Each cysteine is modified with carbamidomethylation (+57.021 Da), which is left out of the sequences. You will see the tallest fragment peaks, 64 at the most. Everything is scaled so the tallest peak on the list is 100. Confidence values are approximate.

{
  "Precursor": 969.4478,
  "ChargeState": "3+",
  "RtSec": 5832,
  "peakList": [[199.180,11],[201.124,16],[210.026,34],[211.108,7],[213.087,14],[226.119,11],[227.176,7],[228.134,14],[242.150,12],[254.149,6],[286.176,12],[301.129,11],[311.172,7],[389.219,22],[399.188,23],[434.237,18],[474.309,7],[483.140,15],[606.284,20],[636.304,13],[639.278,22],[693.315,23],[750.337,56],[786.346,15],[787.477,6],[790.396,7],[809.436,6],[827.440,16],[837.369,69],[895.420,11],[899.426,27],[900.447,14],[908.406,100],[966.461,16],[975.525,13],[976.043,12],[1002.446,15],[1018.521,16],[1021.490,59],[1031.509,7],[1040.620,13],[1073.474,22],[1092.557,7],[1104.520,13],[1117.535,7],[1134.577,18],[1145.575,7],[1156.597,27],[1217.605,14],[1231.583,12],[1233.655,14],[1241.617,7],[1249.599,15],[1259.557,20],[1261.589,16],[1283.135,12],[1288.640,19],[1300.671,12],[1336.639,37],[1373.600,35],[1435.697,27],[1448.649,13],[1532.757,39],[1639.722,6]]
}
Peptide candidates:
- HESEVFICAWNPVSDLLASGSGDSTAR with an M+1 precursor, toss-up, 60%
- HESEVFICAWN[Deamidated]PVSDLLASGSGDSTAR, long shot, 30%
Assigned peaks, taking the likeliest candidate:
199.180	int(LL-CO)
227.176	int(LL)
301.129	int(WN)
311.172	int(NPV)
399.188	int(PVSD)
434.237	y(4)
606.284	y(6)
693.315	y(7)
750.337	y(8)
837.369	y(9)
908.406	y(10)
1021.490	y(11)
1073.474	b(9)
1134.577	y(12)
1231.583	y(13)-H2O
1249.599	y(13)
1259.557	b(10)
1336.639	y(14)
1373.600	b(11)
1435.697	y(15)
1532.757	y(16)
1639.722	b(14)-NH3

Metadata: The specimen is from Homo sapiens. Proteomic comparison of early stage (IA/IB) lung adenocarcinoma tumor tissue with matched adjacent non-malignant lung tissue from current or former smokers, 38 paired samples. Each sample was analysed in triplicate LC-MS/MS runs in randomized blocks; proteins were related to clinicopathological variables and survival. Conditions of this sample: material: lung tissue; clinical group: lung adenocarcinoma tumor; method: nanoLC-MS/MS, Q Exactive Plus, data-dependent, label-free. These are HCD spectra.